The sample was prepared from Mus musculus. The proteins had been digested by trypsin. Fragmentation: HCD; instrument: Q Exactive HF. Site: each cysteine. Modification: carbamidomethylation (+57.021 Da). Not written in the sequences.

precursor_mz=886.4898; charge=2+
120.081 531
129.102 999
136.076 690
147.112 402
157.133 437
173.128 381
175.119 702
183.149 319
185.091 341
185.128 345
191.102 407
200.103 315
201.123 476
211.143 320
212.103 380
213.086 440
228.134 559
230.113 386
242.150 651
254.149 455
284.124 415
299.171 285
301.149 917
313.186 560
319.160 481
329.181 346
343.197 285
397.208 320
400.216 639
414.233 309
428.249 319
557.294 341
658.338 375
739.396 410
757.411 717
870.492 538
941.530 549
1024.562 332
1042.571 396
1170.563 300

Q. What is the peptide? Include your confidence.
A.
* LGKEETVLATVQALQTA (confidence 0.99)

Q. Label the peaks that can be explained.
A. {"y2": 191.102, "y3": 319.160, "b4": 428.249, "b5": 557.294, "b6": 658.338, "b7": 757.411, "b8": 870.492, "b9": 941.530, "b10": 1042.571, "y3-H2O": 301.149, "y4-H2O": 414.233, "b7-H2O": 739.396, "b10-H2O": 1024.562, "internal VQA": 299.171, "internal QAL": 313.186, "internal TVQ": 329.181, "internal LQT": 343.197, "internal ATVQ": 400.216}

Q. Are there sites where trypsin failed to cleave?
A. 1 missed: after K3.

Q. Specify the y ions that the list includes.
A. y2 and y3.